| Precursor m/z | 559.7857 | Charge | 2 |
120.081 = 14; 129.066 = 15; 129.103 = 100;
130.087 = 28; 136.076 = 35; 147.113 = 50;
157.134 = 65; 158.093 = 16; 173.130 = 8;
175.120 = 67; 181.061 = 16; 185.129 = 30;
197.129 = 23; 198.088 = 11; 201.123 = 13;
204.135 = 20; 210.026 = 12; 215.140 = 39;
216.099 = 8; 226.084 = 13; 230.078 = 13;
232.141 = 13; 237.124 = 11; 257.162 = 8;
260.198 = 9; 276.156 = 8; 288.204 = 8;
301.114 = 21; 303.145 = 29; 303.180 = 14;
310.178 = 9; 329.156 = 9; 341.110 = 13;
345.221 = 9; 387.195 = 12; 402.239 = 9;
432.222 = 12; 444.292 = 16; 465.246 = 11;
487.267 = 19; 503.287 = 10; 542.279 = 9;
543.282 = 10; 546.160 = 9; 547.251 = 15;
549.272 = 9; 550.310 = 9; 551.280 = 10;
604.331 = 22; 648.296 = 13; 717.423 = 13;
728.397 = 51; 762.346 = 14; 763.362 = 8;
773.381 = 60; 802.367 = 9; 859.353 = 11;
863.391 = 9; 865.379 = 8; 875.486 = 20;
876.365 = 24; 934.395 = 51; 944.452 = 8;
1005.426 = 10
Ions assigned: [(147.11, "y1 +K"), (402.24, "y4 +GPT"), (503.29, "y5 +T"), (604.33, "y6 +T"), (717.42, "y7 +I"), (875.49, "y9 +GT"), (301.11, "b3 +(ac)-NSG"), (129.10, "y1-H2O"), (130.09, "y1-NH3"), (226.08, "b2-H2O"), (129.07, "a1"), (216.10, "a2"), (551.28, "parent-NH3++")]
Potential peptides:
1) (ac)-NSGTITTGPTK	fairly high
Intensity explained: 26%
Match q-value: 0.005
Precursor neutral mass: 1117.557 Da
Residues whose order the peaks leave open: N1-S2, G8-T10

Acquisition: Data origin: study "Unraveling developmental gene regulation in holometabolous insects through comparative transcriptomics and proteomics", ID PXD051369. This one is from Bombyx mori. The proteins underwent trypsin digestion. Acquisition details: instrument Orbitrap Exploris 480, fragmentation HCD.